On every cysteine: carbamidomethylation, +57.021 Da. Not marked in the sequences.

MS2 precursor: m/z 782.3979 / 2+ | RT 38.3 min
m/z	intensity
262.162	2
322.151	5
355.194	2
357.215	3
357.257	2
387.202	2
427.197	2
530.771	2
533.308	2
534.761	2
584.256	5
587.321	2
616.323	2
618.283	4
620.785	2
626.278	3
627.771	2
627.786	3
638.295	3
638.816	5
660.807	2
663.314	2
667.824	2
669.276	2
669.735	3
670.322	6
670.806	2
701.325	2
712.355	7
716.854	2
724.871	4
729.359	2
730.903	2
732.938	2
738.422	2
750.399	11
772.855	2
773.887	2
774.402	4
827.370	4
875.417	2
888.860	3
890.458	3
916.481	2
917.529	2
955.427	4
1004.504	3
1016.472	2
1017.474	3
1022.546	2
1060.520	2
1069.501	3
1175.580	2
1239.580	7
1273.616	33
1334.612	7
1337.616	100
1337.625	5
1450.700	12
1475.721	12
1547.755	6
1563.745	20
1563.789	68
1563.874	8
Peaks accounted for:
322.15 y2
534.76 y8++
584.26 y4
620.79 y10++
626.28 int(PGDLQD)
660.81 y11-NH3++
712.36 y5
716.85 y12-H2O++
750.40 prec-CH4SO++
773.89 prec-NH3++
827.37 y6
955.43 y7
1273.62 y11-CH4SO
1337.62 y11
1450.70 y12
1563.79 prec
Candidate peptides:
1) LLPGDLQDKFDM[Oxidation]R: 0.99
Mass error: +3.2 ppm
From protein: SDR family oxidoreductase (D1632_04455, A0A3M7LD36)
Location: 209-221
Observed mass: 1562.781 Da

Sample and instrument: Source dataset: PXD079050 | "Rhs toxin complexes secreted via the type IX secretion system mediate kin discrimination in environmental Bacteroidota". The sample was taken from Chryseobacterium nematophagum. Conditions of this sample: material: culture supernatant (secreted proteins); time: overnight culture; extract: TCA precipitation. The protease used was trypsin. Data acquired on timsTOF HT.